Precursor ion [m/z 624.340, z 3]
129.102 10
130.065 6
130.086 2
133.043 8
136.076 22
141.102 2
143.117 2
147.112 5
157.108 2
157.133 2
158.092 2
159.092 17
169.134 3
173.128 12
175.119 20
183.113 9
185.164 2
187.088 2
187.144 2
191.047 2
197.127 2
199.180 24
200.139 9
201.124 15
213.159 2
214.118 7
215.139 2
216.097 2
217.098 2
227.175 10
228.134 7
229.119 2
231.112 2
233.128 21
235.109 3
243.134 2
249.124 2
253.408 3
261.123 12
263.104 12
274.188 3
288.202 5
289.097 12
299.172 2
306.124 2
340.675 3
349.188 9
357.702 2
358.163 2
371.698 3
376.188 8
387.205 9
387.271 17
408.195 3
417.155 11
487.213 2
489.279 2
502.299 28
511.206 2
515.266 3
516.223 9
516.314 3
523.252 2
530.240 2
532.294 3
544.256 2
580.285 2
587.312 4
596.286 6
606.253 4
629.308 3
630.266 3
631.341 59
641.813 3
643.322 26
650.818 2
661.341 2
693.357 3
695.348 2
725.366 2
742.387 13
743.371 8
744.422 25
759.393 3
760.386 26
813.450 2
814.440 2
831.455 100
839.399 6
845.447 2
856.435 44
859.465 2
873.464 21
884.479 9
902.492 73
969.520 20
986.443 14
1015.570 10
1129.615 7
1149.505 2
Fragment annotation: 175.119 (y1 +R), 288.202 (y2 +I), 387.271 (y3 +V), 502.299 (y4 +D), 631.341 (y5 +E), 744.422 (y6 +L), 831.455 (y7 +S), 902.492 (y8 +A), 1015.570 (y9 +I), 1129.615 (y10 +N), 227.175 (b2 +LI), 387.205 (b3 +C(cam)), 515.266 (b4 +Q), 643.322 (b5 +Q), 742.387 (b6 +V), 856.435 (b7 +N), 969.520 (b8 +I), 157.108 (y1-H2O), 158.092 (y1-NH3), 813.450 (y7-H2O), 884.479 (y8-H2O), 725.366 (b6-NH3), 839.399 (b7-NH3), 199.180 (a2), 173.128 (SL-CO internal), 183.113 (SL-H2O internal), 185.164 (VI-CO internal), 200.139 (QV-CO internal), 201.124 (SL internal), 213.159 (VI internal), 214.118 (VN internal), 215.139 (LE-CO internal), 228.134 (QV internal), 243.134 (LE internal), 289.097 (C(cam)Q internal), 299.172 (NIA internal), 358.163 (LED internal), 417.155 (C(cam)QQ internal), 516.223 (C(cam)QQV internal), 530.240 (IC(cam)QQ internal), 133.043 (immonium C(cam))
First choice: LIC(cam)QQVNIASLEDVIR (high)
Modifications: carbamidomethylation on C3
Calculated monoisotopic mass: 1869.9982 Da
Explained intensity: 68%
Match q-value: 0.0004
Taxon: Nematostella vectensis
Measured neutral mass: 1869.998 Da
Order taken from the database: none

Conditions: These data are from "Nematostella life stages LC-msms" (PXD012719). The biological material was derived from Nematostella vectensis. The peptides come from proteins digested with trypsin. Instrument | Q Exactive. Fragments with a clear isotope pattern were recalculated as singly charged ions.